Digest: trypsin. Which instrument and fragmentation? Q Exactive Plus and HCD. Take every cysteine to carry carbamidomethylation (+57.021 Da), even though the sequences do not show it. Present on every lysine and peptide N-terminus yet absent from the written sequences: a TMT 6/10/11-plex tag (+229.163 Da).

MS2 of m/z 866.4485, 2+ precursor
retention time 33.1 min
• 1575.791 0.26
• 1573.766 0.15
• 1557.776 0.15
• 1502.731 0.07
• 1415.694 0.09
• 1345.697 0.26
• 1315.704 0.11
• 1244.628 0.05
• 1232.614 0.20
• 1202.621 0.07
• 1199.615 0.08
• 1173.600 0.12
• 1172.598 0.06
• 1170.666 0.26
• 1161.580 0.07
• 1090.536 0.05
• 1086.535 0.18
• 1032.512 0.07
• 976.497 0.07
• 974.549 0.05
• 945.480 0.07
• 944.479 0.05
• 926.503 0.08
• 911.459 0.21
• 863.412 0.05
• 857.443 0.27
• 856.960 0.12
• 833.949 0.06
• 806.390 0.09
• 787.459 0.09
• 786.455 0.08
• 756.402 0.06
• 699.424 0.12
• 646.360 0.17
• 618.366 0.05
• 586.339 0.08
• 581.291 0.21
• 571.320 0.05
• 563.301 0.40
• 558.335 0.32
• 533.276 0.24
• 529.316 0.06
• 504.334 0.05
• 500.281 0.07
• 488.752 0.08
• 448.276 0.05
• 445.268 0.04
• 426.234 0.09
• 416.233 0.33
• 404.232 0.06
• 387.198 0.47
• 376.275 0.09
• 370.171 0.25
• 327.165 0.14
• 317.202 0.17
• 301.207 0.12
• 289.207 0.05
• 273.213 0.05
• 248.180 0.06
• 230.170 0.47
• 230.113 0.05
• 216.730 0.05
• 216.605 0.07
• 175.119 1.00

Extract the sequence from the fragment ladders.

The uncharged mass of the precursor at m/z 866.4485 (2+) is 1730.882 Da.

y series (read from the C-terminus; start 19.018, water plus a proton):
y1 175.119: +156.101 = R
y3 387.198: +212.079 = a mass that would fit D + P
y4 500.281: +113.083 = L/I
y5 571.320: +71.039 = A
y7 756.402: +185.082 = a mass that would fit A + N, or G + Q
y9 926.503: +170.101 = a mass that would fit A + V, or G + L/I
y10 1086.535: +160.032 = C(+57.02)
y11 1199.615: +113.080 = L/I
y13 1415.694: +216.079 = a mass that would fit D + T, or E + S
The last y ion falls 316.20 short of MH+, which corresponds to S with the terminal +229.16

Stepping through the b ions from the N-terminus, beginning from a proton (1.007):
b1 317.202: +316.195 = S with the terminal +229.16
b2 404.232: +87.030 = S
b3 533.276: +129.044 = E
b4 646.360: +113.084 = L/I
b5 806.390: +160.030 = C(+57.02)
b6 863.412: +57.022 = G
b7 976.497: +113.085 = L/I
b8 1090.536: +114.039 = N
b9 1161.580: +71.044 = A
b10 1232.614: +71.034 = A
b11 1345.697: +113.083 = L/I
b13 1557.776: +212.079 = a mass that would fit D + P
From: last b ion; to: whole peptide (MH+ - H2O); difference: 156.10 = R

That gives SSELCGLNAAL{212.079}R; these steps do not settle the rest. Any L could be I.

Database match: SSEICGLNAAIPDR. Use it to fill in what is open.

- PD: calculated 212.080, observed 212.079
Peptide mass: 1730.882 Da (calculated).

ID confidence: 0.99
Annotated peaks:
- 175.119: y1
- 387.198: y3
- 230.170: cleaved tag
- 857.443: p-H2O^2+
- 1345.697: b11
- 370.171: y3-NH3
- 533.276: b3
- 1232.614: b10
- 1086.535: y10
- 317.202: b1
- 646.360: b4
- 1557.776: b13
- 806.390: b5
- 1415.694: y13
- 926.503: y9
- 1199.615: y11
- 1161.580: b9
- 976.497: b7
- 500.281: y4
- 404.232: b2
- 756.402: y7
- 289.207: a1
- 1090.536: b8
- 571.320: y5
- 863.412: b6
- 618.366: a4